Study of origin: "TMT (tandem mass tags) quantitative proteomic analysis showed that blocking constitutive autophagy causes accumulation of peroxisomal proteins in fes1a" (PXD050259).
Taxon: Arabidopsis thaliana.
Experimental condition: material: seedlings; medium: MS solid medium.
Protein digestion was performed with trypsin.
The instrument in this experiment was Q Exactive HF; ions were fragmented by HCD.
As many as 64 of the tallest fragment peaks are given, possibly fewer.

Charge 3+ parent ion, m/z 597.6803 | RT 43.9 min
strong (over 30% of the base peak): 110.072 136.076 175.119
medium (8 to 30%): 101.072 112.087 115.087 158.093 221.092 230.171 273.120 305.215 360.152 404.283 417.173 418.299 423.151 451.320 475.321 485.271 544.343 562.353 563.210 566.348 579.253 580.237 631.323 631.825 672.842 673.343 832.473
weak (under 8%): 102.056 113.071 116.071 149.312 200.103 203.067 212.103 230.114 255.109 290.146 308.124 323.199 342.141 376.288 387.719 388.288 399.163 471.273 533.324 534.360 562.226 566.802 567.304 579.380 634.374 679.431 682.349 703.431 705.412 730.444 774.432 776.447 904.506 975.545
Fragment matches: {"y1 +K[+304.2071]": 451.320, "y2 +D": 566.348, "y3 +I": 679.431, "b1 +[+304.2071]-L": 418.299, "b2 +D": 533.324, "b3 +T": 634.374, "b4 +A": 705.412, "b5 +A": 776.447, "b6 +Q": 904.506, "b7 +A": 975.545, "imm(Q)": 101.072, "imm(H)": 110.072, "tag ion": 305.215}
Match: [+304.2071]-LDTAAQAHIDK[+304.2071] (almost certain)
PTMs: a TMTpro tag on the N-terminus and a TMTpro tag on K11; Chemical formula: C66[13C]14H133N17[15N]4O24; Calculated monoisotopic mass: 1790.0183 Da; Bond coverage: 10 of 10; Residues whose order the peaks leave open: none